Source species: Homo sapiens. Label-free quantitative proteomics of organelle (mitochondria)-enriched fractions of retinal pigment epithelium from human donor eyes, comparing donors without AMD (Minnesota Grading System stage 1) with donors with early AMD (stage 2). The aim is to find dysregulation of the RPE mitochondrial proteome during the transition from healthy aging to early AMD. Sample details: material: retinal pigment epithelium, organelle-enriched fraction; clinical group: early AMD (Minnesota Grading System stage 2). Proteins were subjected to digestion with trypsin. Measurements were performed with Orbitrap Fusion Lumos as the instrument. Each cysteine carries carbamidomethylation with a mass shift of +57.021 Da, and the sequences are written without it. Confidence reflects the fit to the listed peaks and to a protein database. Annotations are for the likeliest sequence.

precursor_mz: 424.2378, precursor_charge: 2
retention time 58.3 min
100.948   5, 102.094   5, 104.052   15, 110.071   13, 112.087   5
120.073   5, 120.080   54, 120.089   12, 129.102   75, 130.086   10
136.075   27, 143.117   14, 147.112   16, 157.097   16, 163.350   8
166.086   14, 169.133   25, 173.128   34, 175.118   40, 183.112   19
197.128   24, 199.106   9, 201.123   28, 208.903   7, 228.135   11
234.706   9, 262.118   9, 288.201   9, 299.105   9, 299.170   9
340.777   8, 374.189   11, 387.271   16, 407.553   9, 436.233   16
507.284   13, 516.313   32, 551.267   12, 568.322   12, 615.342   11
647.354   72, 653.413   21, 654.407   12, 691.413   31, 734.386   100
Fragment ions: y6 (734.386); y5 (647.354); y1 (175.118); a2 (173.128); y4 (516.313); b2 (201.123); b2-H2O (183.112); y3 (387.271); imm. M (104.052); y2 (288.201); imm. R-NH3 (112.087)
Candidate: LSMEVLR 0.99
PTMs: none
Formula: C36H66N10O11S
Monoisotopic mass: 846.4633 Da
Mass error: -2.7 ppm
Share of listed intensity explained: 41%
Protein's organism: Homo sapiens
Residues whose order the peaks leave open: none